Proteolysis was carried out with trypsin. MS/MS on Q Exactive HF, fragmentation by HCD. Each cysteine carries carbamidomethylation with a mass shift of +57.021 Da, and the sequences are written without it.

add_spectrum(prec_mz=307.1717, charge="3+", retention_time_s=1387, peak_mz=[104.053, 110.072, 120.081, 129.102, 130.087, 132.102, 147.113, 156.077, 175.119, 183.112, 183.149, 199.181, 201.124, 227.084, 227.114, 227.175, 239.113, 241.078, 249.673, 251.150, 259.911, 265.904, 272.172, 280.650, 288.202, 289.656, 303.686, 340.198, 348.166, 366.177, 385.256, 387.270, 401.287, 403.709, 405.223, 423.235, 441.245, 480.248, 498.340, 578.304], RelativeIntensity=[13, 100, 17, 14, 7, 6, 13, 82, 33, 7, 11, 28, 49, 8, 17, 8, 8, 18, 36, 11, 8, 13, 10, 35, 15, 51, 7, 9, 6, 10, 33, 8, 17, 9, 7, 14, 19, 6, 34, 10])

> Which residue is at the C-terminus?
H = histidine.

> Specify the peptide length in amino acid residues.
The peptide is 8 residues long.

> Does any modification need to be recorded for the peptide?
No, none.

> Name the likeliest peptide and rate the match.
LDIHTLAH
Confidence: high
Also possible: -

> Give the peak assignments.
| m/z | ion |
|---|---|
| 110.072 | H immonium |
| 156.077 | y1 |
| 289.656 | y5++ |
| 201.124 | a2 |
| 280.650 | y5-H2O++ |
| 441.245 | y4 |
| 227.114 | y2 |
| 423.235 | y4-H2O |
| 251.150 | int. IH |
| 578.304 | y5 |
| 366.177 | int. DIH |
| 403.709 | y7++ |
| 340.198 | y3 |
| 239.113 | int. HT |

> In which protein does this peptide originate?
GTPase-activating protein and VPS9 domain-containing protein 1 (GAPVD1, Q14C86), residues 4 to 11.

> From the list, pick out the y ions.
y1, y2, y3, y4, y5 and y7.

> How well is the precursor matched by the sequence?
Theoretical m/z = 307.1714, thus error = +1.0 ppm.